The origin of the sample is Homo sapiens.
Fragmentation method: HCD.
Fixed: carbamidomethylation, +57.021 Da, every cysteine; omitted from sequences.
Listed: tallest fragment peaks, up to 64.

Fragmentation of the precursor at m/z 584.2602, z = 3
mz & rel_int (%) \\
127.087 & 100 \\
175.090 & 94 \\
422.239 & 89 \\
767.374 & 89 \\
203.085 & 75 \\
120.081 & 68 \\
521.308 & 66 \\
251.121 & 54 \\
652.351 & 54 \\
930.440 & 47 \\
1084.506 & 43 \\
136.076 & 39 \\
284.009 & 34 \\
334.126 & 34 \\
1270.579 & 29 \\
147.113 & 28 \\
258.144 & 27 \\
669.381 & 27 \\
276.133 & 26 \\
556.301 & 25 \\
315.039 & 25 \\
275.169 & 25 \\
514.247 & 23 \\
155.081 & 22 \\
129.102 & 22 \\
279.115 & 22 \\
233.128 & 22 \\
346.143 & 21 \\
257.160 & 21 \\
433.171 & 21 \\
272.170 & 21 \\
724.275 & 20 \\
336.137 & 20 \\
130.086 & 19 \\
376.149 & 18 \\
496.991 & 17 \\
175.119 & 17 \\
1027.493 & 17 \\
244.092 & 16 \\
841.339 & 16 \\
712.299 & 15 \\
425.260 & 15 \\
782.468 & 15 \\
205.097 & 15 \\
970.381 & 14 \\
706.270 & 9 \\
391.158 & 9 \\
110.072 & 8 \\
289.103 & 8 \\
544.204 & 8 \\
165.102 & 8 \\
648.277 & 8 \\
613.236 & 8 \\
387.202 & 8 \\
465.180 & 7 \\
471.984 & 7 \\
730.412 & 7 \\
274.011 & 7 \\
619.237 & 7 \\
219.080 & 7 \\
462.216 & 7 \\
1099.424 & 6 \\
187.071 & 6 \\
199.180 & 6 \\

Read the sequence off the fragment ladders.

The neutral mass of the precursor (m/z 584.2602, 3+) is 1749.759 Da.

From the C-terminus, the y series, with water plus one proton (19.018) as its origin:
y1 147.113: +128.095 = K
y2 275.169: +128.056 = Q
y3 422.239: +147.070 = F
y4 521.308: +99.069 = V
y5 652.351: +131.043 = M
y6 767.374: +115.023 = D
y7 930.440: +163.066 = Y
y8 1027.493: +97.053 = P
y9 1084.506: +57.013 = G
y ion 1270.579: +186.073 = possibly W, or A + D, or E + G (order not shown)
How far from the last y ion to MH+? 480.19 = unidentified residues

b ladder from the N-terminus, baseline proton = 1.007:
b2 203.085: +202.078 = possibly A + M, or D + S, or T + T (order not shown)
b3 334.126: +131.041 = M
b ion 724.275: +390.149 = unidentified residues
b ion 1099.424: +375.149 = unidentified residues

Between the cleavages of b 334.126 and y 1270.579, by the precursor mass: 147.07 = F

The steps fix [gap 202.078]MF[gap 186.073]GPYDMVFQK, where a mass stands for residues that they leave open.

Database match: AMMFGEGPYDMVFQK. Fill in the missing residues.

202.078 = AM (calculated 202.078)
186.073 = GE (calculated 186.064)
Total: 1749.756 Da calculated, 1749.759 Da from the precursor.

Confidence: very strong, 99%
Annotation: 147.113 (y_1 +K); 275.169 (y_2 +Q); 422.239 (y_3 +F); 521.308 (y_4 +V); 652.351 (y_5 +M); 767.374 (y_6 +D); 930.440 (y_7 +Y); 1027.493 (y_8 +P); 514.247 (y_8++); 1084.506 (y_9 +G); 1270.579 (y_11 +GE); 203.085 (b_2 +AM); 334.126 (b_3 +M); 724.275 (b_7); 1099.424 (b_10 +PYD); 129.102 (y_1-H2O); 130.086 (y_1-NH3); 257.160 (y_2-H2O); 258.144 (y_2-NH3); 706.270 (b_7-H2O); 175.090 (a_2); 127.087 (internal GP-CO); 155.081 (internal GP); 187.071 (internal GE); 205.097 (internal FG); 244.092 (internal GEG); 251.121 (internal MF-CO); 276.133 (internal FQ); 279.115 (internal MF); 336.137 (internal MFG); 346.143 (internal DMV); 376.149 (internal PYD); 391.158 (internal FGEG); 433.171 (internal GPYD); 465.180 (internal MFGE); 120.081 (imm. F); 136.076 (imm. Y)